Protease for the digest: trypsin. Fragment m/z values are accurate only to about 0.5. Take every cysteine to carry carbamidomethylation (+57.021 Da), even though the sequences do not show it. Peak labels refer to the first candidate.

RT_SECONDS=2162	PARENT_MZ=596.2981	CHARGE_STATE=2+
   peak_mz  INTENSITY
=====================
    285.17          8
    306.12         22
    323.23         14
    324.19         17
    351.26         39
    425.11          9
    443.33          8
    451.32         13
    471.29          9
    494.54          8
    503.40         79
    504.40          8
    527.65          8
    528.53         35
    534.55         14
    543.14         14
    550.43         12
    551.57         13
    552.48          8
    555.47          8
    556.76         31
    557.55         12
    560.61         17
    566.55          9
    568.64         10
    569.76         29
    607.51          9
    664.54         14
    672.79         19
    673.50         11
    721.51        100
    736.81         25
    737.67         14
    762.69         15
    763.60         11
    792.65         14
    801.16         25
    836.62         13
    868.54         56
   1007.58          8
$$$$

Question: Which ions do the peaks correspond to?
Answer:
y3: 451.32
y4: 550.43
y5: 664.54
y6: 721.51
y7: 868.54
y8(2+): 503.40
b3: 324.19
b4: 471.29
b3-H2O: 306.12
a4: 443.33

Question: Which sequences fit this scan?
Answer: ADHFGNVIYR, probability 99%

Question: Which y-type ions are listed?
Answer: y3, y4, y5, y6, y7 and y8.

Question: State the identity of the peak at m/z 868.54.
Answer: That's y7 at m/z 868.54, in other words the last 7 residues (FGNVIYR), charge 1+.

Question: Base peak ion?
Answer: m/z 721.51 is labelled y6, which refers to the last 6 residues (GNVIYR), charge 1+.

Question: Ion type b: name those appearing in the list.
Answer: b3 and b4.